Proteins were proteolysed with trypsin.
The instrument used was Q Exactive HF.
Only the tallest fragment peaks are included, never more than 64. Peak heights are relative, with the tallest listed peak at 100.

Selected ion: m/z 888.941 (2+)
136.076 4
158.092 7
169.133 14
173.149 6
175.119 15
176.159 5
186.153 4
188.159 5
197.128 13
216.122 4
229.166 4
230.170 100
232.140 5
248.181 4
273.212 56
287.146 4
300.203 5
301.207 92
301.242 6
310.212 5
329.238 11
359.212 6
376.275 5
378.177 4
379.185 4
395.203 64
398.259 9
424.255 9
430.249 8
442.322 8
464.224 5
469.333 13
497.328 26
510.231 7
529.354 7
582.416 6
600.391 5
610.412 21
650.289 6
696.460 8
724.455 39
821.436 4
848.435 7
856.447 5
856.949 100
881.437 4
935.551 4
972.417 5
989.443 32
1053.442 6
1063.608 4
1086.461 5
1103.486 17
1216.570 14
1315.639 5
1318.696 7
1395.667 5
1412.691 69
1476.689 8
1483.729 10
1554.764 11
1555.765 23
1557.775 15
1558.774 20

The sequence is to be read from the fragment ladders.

The uncharged mass of the precursor at m/z 888.941 (2+) is 1775.867 Da.

y ladder as read from the C-terminus, with water plus a proton (19.018) as the base:
y1 175.119: +156.101 = R
y2 232.140: +57.021 = G
y3 395.203: +163.063 = Y
y4 510.231: +115.028 = D
y(n) 1053.442: +543.211 = unidentified residues
y(n) 1476.689: +423.247 = unidentified residues
End of the y ladder to MH+: 300.19 = A with the terminal +229.16

With a proton (1.007) as the starting point, the b ladder from the N-terminus reads:
b1 301.207: +300.200 = A with the terminal +229.16
b2 398.259: +97.052 = P
b3 497.328: +99.069 = V
b4 610.412: +113.084 = L/I
b5 724.455: +114.043 = N
b7 935.551: +211.096 = tentatively N + P, order unknown
b8 1063.608: +128.057 = Q

b 1063.608 plus y 510.231 differs from the neutral mass plus two protons by 204.04 = tentatively C + T, or G + M(+15.99), order unknown

Reading, N- to C-terminus: [TMT6plex]-APVLN[211.096]Q[204.04]DYGR (unresolved stretches are given as masses). L = Leu or Ile.

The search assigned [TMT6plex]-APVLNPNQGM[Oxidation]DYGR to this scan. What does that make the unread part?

PN weighs 211.096, for the gap of 211.096.
GM[Oxidation] weighs 204.057, for the gap of 204.04.
Peptide mass: 1775.883 Da (calculated).

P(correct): 99%
Identified fragments: immonium Y (136.08); y1-NH3 (158.09); y1 (175.12); tag ion (230.17); y2 (232.14); a1 (273.21); b1 (301.21); PVL internal (310.21); y3-NH3 (378.18); y3 (395.20); b2 (398.26); PVLN internal (424.26); a3 (469.33); b3 (497.33); y4 (510.23); a4 (582.42); b4 (610.41); y6-CH4SO (650.29); a5 (696.46); b5 (724.46); p-CH4SO 2+ (856.95); b7 (935.55); y9-CH4SO (989.44); y9 (1053.44); b8 (1063.61); y10-CH4SO (1103.49); y11-CH4SO (1216.57); y12-CH4SO (1315.64); b11-CH4SO (1318.70); y13-CH4SO (1412.69); y13 (1476.69)